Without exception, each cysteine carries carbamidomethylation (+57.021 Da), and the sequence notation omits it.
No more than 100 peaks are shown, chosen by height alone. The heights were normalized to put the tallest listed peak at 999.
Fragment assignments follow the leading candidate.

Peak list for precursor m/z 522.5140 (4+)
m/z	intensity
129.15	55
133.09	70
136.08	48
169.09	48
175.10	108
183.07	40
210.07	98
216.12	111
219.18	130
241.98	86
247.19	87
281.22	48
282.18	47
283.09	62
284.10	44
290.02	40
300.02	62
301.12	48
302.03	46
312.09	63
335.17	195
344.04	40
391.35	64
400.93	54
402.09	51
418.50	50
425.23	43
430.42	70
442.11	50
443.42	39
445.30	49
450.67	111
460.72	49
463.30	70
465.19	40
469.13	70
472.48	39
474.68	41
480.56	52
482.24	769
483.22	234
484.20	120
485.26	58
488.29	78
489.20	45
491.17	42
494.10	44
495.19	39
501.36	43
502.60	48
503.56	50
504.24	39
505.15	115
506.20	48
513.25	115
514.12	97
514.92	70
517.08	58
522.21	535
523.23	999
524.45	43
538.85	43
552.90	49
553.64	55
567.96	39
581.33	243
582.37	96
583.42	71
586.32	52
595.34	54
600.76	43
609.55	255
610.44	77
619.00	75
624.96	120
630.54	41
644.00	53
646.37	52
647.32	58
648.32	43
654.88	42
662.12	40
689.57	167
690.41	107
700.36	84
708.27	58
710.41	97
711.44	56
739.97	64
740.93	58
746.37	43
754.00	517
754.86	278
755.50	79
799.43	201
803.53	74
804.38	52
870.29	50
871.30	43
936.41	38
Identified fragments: 175.10 -> y1 +R, 335.17 -> y2 +C, 482.24 -> y3 +F, 581.33 -> y4 +V, 710.41 -> y5 +E, 430.42 -> y10+++, 624.96 -> y15+++, 216.12 -> b2 +SQ, 799.43 -> b7, 552.90 -> b10++ +HPA, 609.55 -> b11++ +L, 689.57 -> b12++ +C, 754.00 -> b13++ +E, 803.53 -> b14++ +V, 465.19 -> y3-NH3, 483.22 -> y3 isotope, 582.37 -> y4 isotope, 711.44 -> y5 isotope
ID: SQDAIKRHPALCEVFCR 99%
Theoretical neutral mass: 2086.0200 Da
Error: +3.3 ppm
Intensity explained: 34%
Bonds covered: 9 of 16
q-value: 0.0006
Residues the ladder does not order: S1-Q2, D3-R7, H8-A10

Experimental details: Sample from Sus scrofa domesticus. Sample conditions: strain: Duroc; material: seminal plasma extracellular vesicles; method: nano-LC C18, Orbitrap Fusion Lumos, positive mode, data-dependent acquisition. Enzymatic digestion was performed using trypsin. The fragmentation method was HCD. Fragments were measured at unit resolution, so match them within 0.5 m/z.